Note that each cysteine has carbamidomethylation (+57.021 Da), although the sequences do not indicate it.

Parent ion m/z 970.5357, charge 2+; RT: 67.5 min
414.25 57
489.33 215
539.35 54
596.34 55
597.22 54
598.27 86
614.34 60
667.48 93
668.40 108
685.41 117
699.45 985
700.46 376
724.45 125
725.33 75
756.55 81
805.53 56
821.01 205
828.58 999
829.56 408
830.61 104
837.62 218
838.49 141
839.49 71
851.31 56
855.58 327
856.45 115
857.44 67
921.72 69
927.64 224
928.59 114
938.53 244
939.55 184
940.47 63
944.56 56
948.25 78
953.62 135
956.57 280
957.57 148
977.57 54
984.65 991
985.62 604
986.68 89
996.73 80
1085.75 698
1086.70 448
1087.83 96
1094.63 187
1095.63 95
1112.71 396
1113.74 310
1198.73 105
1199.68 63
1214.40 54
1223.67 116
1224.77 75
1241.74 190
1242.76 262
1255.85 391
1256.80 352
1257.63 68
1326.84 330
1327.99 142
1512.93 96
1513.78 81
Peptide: TVVQWAGLTGVEPLGSVAR
Chance of being right: 0.99
Modified residues: none
Molecular formula: C87H142N24O26
Theoretical neutral mass: 1939.0527 Da
Mass error: +2.1 ppm
Bonds covered: 11 of 18
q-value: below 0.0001
Neutral mass: 1939.057 Da
Residues whose order the peaks leave open: T1-V3, P13-L14, G15-R19
Ion assignments:
m/z 414.25: y4-H2O
m/z 489.33: y5
m/z 596.34: b5-H2O
m/z 614.34: b5
m/z 667.48: b6-H2O
m/z 668.40: b6-NH3
m/z 685.41: b6
m/z 699.45: y7
m/z 700.46: y7 13C
m/z 724.45: b7-H2O
m/z 821.01: y16++
m/z 828.58: y8
m/z 829.56: y8 13C
m/z 837.62: b8-H2O
m/z 855.58: b8
m/z 856.45: b8 13C
m/z 927.64: y9
m/z 928.59: y9 13C
m/z 938.53: b9-H2O
m/z 956.57: b9
m/z 957.57: b9 13C
m/z 984.65: y10
m/z 985.62: y10 13C
m/z 1085.75: y11
m/z 1086.70: y11 13C
m/z 1094.63: b11-H2O
m/z 1112.71: b11
m/z 1113.74: b11 13C
m/z 1198.73: y12
m/z 1199.68: y12 13C
m/z 1223.67: b12-H2O
m/z 1241.74: b12
m/z 1255.85: y13
m/z 1256.80: y13 13C
m/z 1326.84: y14
m/z 1327.99: y14 13C
m/z 1512.93: y15
m/z 1513.78: y15 13C

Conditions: The sample originates from Cutibacterium granulosum DSM 20700. Enzyme: trypsin. Recorded with CID fragmentation (instrument: Orbitrap Fusion Lumos). The fragment scans are low resolution (about ±0.5 m/z).